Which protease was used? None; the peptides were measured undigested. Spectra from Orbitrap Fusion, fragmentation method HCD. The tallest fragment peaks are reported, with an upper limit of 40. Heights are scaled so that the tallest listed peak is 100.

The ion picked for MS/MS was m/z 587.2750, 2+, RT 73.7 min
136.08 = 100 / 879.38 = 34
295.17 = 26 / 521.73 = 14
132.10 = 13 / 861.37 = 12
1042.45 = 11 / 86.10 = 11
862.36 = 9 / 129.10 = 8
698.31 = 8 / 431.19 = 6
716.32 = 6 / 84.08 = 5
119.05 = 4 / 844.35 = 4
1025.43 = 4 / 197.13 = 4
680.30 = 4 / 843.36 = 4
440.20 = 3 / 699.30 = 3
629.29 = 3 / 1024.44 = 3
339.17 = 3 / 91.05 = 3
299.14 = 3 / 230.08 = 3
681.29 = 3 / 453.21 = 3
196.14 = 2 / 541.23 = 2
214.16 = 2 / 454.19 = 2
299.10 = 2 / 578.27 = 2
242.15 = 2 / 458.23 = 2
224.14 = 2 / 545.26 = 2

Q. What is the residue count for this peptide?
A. A total of 10 residues.

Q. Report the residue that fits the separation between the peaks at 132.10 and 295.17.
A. Peak-to-peak difference 163.07; matches tyrosine (Y), residue mass 163.06.

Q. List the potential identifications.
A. QLNDSASYYL, probability 99%

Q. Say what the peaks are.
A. 86.10 -> imm L/I, 132.10 -> y1, 136.08 -> imm Y, 214.16 -> a2, 224.14 -> b2-H2O, 230.08 -> int ND, 242.15 -> b2, 295.17 -> y2, 339.17 -> b3-NH3, 453.21 -> b4-H2O, 454.19 -> b4-NH3, 458.23 -> y3, 541.23 -> b5-NH3, 545.26 -> y4, 578.27 -> parent-H2O++, 629.29 -> b6, 698.31 -> b7-H2O, 716.32 -> b7, 861.37 -> b8-H2O, 862.36 -> b8-NH3, 879.38 -> b8, 1024.44 -> b9-H2O, 1025.43 -> b9-NH3, 1042.45 -> b9

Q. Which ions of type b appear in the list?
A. b2, b6, b7, b8 and b9.

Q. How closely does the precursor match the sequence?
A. We calculate m/z 587.2748, so the error is +0.4 ppm.

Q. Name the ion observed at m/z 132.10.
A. m/z 132.10 is due to y1, that is, the last residue (L), charge 1+.

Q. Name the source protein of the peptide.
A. Guanine nucleotide-binding protein G(i) subunit alpha-3 (GNAI3, P08754), residues 147 to 156; the same sequence is also encoded elsewhere (other genes: 1).